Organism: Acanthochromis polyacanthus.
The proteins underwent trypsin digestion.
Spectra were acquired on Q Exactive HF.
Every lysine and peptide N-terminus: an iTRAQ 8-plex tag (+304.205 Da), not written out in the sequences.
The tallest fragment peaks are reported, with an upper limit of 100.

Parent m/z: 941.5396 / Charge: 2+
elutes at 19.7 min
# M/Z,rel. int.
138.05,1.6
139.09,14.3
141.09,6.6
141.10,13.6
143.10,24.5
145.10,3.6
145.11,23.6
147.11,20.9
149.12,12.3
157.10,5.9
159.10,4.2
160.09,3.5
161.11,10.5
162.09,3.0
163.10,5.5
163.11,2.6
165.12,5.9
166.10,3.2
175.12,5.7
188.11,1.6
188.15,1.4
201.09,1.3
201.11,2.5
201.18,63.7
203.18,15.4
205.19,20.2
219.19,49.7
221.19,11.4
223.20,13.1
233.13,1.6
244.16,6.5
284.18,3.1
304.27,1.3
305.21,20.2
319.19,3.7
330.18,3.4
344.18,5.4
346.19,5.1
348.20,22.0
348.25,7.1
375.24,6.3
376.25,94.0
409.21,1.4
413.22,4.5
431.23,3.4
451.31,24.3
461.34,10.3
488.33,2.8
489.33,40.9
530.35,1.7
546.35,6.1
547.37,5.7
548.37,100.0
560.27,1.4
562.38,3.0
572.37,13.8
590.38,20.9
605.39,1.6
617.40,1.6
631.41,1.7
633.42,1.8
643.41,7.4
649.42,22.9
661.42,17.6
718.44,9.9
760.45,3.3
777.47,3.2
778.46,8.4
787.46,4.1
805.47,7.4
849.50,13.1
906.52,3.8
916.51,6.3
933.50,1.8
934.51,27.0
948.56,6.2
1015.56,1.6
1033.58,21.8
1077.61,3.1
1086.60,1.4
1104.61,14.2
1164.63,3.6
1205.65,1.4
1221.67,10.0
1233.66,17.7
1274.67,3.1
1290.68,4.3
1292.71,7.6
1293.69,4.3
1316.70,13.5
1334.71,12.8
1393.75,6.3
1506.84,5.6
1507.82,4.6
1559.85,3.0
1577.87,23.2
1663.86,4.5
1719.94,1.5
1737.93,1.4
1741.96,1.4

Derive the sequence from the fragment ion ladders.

The neutral mass calculated from the precursor m/z 941.5396 and charge 2+ is 1881.065 Da.

The y ladder begins at 19.018 (water plus a proton) and is read from the C-terminus:
y1 451.31: +432.29 = K(+304.21)
y2 548.37: +97.06 = P
y3 649.42: +101.05 = T
y4 778.46: +129.04 = E
y5 849.50: +71.04 = A
y6 948.56: +99.06 = V
y7 1077.61: +129.05 = E
y8 1164.63: +87.02 = S
y9 1221.67: +57.04 = G
y10 1292.71: +71.04 = A
y11 1393.75: +101.04 = T
y12 1506.84: +113.09 = L/I
Taking the last y ion from MH+ leaves 375.23 = A with the terminal +304.21

b series, N-terminal end first, starting from the mass of a proton (1.007):
b1 376.25: +375.24 = A with the terminal +304.21
b2 489.33: +113.08 = L/I
b3 590.38: +101.05 = T
b4 661.42: +71.04 = A
b5 718.44: +57.02 = G
b6 805.47: +87.03 = S
b7 934.51: +129.04 = E
b8 1033.58: +99.07 = V
b9 1104.61: +71.03 = A
b10 1233.66: +129.05 = E
b11 1334.71: +101.05 = T
(MH+ - H2O) less the final b ion: 529.35 = a mass that would fit K(+304.21) + P

Assigned peptide ALTAGSEVAETPK, theoretical mass 1881.067 Da. The steps do not tell L from I, so the letters chosen there are not shown by the ladders.

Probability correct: 0.99
Assigned peaks: {"201.09": "internal AE", "305.21": "cleaved tag", "348.25": "a1", "376.25": "b1", "451.31": "y1", "461.34": "a2", "489.33": "b2", "548.37": "y2", "562.38": "a3", "572.37": "b3-H2O", "590.38": "b3", "631.41": "y3-H2O", "633.42": "a4", "643.41": "b4-H2O", "649.42": "y3", "661.42": "b4", "718.44": "b5", "760.45": "y4-H2O", "777.47": "a6", "778.46": "y4", "787.46": "b6-H2O", "805.47": "b6", "849.50": "y5", "906.52": "a7", "916.51": "b7-H2O", "934.51": "b7", "948.56": "y6", "1015.56": "b8-H2O", "1033.58": "b8", "1077.61": "y7", "1086.60": "b9-H2O", "1104.61": "b9", "1164.63": "y8", "1221.67": "y9", "1233.66": "b10", "1274.67": "y10-H2O", "1292.71": "y10", "1316.70": "b11-H2O", "1334.71": "b11", "1393.75": "y11", "1506.84": "y12"}